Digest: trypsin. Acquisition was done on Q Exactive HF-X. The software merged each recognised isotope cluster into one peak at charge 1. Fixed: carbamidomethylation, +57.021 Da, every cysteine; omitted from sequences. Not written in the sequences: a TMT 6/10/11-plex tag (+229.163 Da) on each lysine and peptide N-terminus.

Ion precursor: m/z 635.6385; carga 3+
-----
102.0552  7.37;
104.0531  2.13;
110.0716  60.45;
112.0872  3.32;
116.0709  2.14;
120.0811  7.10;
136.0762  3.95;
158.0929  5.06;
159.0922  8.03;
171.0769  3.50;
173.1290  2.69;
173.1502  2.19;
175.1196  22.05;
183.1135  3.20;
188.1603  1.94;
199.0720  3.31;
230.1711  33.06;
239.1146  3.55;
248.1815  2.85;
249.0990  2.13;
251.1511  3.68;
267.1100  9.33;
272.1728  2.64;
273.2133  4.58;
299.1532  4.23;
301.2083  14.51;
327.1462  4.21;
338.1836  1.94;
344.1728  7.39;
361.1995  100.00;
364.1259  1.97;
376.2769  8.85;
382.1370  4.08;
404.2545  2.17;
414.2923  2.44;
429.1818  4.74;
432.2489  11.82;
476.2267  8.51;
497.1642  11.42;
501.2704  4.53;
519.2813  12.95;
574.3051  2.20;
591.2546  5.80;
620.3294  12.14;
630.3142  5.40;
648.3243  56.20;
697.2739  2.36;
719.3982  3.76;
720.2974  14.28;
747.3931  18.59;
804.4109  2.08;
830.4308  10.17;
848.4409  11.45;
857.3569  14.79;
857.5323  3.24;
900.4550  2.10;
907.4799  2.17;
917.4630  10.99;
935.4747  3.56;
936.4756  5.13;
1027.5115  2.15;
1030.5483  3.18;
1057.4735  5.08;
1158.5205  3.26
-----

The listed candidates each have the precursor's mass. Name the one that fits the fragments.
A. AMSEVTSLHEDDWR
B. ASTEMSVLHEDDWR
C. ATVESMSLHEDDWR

Option A, AMSEVTSLHEDDWR. Totals of matched b and y ions: 16 for A, 9 for B and 11 for C.

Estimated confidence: very strong
Explained peaks: y1 +R 175.12; y2 +W 361.20; y3 +D 476.23; y4 +D 591.25; y5 +E 720.30; y6 +H 857.36; y6++ 429.18; y8 +SL 1057.47; y9 +T 1158.52; b1 +A 301.21; b2 +M 432.25; b3 +S 519.28; b4 +E 648.32; b5 +V 747.39; b6 +T 848.44; b7 +S 935.47; y1-NH3 158.09; y2-NH3 344.17; b3-H2O 501.27; b4-H2O 630.31; b6-H2O 830.43; b7-H2O 917.46; b8-H2O 1030.55; a1 273.21; a2 404.25; a4 620.33; a5 719.40; a7 907.48; int(HE-CO) 239.11; int(HE-H2O) 249.10; int(LH) 251.15; int(HE) 267.11; int(SLH) 338.18; int(HED-H2O) 364.13; int(HED) 382.14; int(HEDD) 497.16; Imm-E 102.06; Imm-M 104.05; Imm-H 110.07; Imm-R-NH3 112.09; Imm-W 159.09; tag ion 230.17